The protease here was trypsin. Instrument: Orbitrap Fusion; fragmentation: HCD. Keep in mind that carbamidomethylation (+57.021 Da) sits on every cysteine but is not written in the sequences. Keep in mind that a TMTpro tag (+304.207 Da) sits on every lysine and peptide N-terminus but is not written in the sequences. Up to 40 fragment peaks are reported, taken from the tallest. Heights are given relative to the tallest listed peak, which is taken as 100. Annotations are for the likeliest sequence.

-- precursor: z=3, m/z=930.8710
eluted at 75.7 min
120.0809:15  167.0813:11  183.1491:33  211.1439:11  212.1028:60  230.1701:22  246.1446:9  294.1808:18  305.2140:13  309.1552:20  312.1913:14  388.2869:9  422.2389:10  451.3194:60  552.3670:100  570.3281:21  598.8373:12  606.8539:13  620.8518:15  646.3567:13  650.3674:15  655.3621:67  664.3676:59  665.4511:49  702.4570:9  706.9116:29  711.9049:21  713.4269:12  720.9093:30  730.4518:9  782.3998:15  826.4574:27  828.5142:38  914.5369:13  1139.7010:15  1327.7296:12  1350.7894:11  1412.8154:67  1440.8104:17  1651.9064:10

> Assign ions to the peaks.
183.1491 (int. IP-CO), 211.1439 (int. IP), 212.1028 (int. PN), 294.1808 (int. PIT-H2O), 305.2140 (whole tag), 309.1552 (int. PNP), 312.1913 (int. PIT), 422.2389 (int. IPNP), 451.3194 (y1), 552.3670 (y2), 570.3281 (b8(2+)), 620.8518 (b9(2+)), 655.3621 (b10-H2O(2+)), 664.3676 (b10(2+)), 665.4511 (y3), 702.4570 (a4), 711.9049 (b11-H2O(2+)), 713.4269 (b4-NH3), 720.9093 (b11(2+)), 730.4518 (b4), 826.4574 (b13(2+)), 828.5142 (y4), 914.5369 (b6), 1139.7010 (y7), 1327.7296 (b10), 1350.7894 (y9), 1412.8154 (a11), 1440.8104 (b11), 1651.9064 (b13)

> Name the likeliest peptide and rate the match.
{"RTPAPSPQTSIPNPITYLTK": 0.99}